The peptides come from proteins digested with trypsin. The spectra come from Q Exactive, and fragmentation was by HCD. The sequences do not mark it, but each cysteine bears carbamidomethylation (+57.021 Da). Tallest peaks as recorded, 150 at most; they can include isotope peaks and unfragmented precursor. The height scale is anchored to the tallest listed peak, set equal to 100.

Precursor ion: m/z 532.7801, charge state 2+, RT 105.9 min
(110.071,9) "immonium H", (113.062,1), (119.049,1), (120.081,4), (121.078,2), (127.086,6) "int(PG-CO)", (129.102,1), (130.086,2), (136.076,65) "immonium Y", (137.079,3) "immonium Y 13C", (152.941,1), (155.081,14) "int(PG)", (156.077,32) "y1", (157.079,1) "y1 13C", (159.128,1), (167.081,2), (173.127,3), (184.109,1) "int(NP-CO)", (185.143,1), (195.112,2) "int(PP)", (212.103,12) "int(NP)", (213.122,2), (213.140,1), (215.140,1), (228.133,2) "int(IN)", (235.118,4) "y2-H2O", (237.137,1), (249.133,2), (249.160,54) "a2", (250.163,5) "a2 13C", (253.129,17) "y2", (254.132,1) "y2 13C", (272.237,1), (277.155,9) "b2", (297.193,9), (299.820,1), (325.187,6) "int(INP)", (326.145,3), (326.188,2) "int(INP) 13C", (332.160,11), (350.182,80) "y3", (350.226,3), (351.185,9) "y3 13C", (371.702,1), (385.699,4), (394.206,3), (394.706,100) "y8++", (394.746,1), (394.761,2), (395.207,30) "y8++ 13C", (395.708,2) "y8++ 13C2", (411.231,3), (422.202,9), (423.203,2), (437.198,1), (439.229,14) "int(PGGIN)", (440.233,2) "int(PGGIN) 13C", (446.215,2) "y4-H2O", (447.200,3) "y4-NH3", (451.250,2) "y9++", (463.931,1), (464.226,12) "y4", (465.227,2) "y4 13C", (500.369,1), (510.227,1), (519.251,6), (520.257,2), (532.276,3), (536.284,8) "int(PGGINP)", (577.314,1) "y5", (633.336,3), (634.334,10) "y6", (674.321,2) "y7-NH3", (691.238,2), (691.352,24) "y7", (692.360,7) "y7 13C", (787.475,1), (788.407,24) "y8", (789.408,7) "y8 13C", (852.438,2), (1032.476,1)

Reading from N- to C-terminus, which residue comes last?
H (histidine).

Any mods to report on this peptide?
Negative.

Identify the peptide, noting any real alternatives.
YLPGGINPPH
Confidence: firm, 99%
Other contenders: none

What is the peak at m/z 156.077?
m/z: 156.077 | Ion: y1 | Description: the last residue (H), charge 1+